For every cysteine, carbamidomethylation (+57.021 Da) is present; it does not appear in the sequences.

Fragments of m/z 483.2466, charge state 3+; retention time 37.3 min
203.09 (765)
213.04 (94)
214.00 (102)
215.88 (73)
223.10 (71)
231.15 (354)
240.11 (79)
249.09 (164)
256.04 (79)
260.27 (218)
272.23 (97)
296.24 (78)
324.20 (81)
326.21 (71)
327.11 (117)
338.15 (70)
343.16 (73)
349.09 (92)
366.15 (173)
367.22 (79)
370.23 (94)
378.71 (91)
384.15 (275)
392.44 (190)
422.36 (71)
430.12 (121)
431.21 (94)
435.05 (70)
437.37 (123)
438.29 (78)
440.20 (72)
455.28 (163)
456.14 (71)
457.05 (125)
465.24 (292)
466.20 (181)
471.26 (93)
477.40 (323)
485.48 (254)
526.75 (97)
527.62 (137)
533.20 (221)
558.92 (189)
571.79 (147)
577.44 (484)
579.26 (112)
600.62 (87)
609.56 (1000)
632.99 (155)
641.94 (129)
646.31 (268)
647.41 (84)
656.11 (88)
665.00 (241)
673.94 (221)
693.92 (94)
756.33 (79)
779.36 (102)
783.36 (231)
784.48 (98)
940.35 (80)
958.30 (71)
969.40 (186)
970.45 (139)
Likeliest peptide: TETM[Oxidation]WHLSSVIK
Probability correct: 99%
Molecular formula: C64H102N16O20S; Mass error: +0.2 ppm; Explained intensity: 49%; Cleavages seen: 8 of 11; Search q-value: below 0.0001; Order not fixed by the main ion series: S8-V10, I11-K12
Fragment matches: y10++ = 609.56, a2+ = 203.09, b2+ = 231.15, precursor-H2O+++ = 477.40, y6+ = 646.31, y8++ = 485.48, b5+ or y11-H2O++ = 665.00, y7+ = 783.36, y5+ = 533.20, y11++ = 673.94, y2+ = 260.27, y7++ = 392.44, y9++ = 558.92, y8+ = 969.40, y8+ M+1 = 970.45, y7+ M+1 = 784.48, b2-H2O+ = 213.04, y6+ M+1 = 647.41

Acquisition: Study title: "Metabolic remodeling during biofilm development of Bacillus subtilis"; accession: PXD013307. Organism of origin: Bacillus subtilis subsp. subtilis NCIB 3610 = ATCC 6051 = DSM 10. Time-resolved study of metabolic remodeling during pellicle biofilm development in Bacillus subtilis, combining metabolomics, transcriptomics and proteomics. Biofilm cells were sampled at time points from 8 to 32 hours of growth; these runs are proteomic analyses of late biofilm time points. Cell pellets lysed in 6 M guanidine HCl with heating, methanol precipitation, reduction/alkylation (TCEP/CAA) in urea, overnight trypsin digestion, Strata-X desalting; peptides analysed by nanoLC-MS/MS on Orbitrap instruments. Conditions of this sample: strain: NCIB 3610; material: pellicle biofilm cells; time: 28 h. The protease here was trypsin. Acquired with HCD fragmentation. Low-resolution MS/MS; allow 0.5 m/z on fragment masses.